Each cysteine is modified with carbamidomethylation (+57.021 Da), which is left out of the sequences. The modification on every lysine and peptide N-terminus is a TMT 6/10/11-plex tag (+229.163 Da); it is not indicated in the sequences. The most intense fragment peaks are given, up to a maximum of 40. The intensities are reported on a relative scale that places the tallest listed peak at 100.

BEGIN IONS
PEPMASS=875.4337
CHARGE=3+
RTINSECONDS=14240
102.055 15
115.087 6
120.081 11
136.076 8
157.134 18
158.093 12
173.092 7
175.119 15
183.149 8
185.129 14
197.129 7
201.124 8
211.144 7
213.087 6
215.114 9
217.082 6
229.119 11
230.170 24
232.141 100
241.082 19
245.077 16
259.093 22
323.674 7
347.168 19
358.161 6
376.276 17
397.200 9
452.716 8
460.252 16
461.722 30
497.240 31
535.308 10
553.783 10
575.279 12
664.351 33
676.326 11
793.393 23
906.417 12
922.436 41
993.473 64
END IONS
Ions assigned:
  175.119 y1
  232.141 y2
  347.168 y3
  460.252 y4
  575.279 y5
  676.326 y6
  906.417 y8
  535.308 b3
  664.351 b4
  793.393 b5
  922.436 b6
  993.473 b7
  158.093 y1-17
  215.114 y2-17
  157.134 AL-28 internal
  185.129 AL internal
  201.124 ID-28 internal
  217.082 TD internal
  229.119 ID internal
  241.082 EE-18 internal
  245.077 DE internal
  259.093 EE internal
  358.161 IDE internal
  102.055 immonium E
  120.081 immonium F
  230.170 intact tag
Likeliest peptide: FGTEEEALAAIDELTETDLDGR [0.99]
Modified residues: only the fixed ones
Calculated monoisotopic mass: 2623.2704 Da
Share of listed intensity explained: 77%
Backbone bonds with an ion: 12 of 21
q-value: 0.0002
Protein's organism: Emiliania huxleyi

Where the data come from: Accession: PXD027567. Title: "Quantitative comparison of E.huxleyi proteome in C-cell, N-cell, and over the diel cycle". This one is from Emiliania huxleyi. Protein digestion was performed with trypsin. Spectra from Q Exactive HF, fragmentation method HCD.